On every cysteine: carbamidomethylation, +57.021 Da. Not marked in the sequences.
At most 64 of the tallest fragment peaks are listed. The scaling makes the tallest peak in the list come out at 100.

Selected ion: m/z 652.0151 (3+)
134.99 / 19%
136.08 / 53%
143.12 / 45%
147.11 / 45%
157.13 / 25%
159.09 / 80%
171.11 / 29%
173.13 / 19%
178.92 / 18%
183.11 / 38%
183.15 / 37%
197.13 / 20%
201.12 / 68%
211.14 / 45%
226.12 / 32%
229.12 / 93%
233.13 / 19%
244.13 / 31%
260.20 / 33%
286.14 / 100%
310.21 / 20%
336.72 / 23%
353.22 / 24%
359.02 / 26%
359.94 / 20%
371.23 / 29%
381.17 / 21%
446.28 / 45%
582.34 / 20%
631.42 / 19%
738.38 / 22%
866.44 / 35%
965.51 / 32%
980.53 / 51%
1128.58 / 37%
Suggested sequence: LDGILADKYVQYEWLK (0.99)
Chemical formula: C93H140N20O26
Matched intensity: 59%
Bonds covered: 9 of 15
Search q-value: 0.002
Fragment matches: 147.11: y1, 260.20: y2, 446.28: y3, 738.38: y5, 866.44: y6, 965.51: y7, 1128.58: y8, 229.12: b2, 286.14: b3, 201.12: a2, 143.12: internal-GI-CO, 171.11: internal-GI, 244.13: internal-DK, 136.08: immonium Y, 159.09: immonium W

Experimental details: The peptides result from digestion with trypsin. Spectra were recorded on Q Exactive using HCD fragmentation.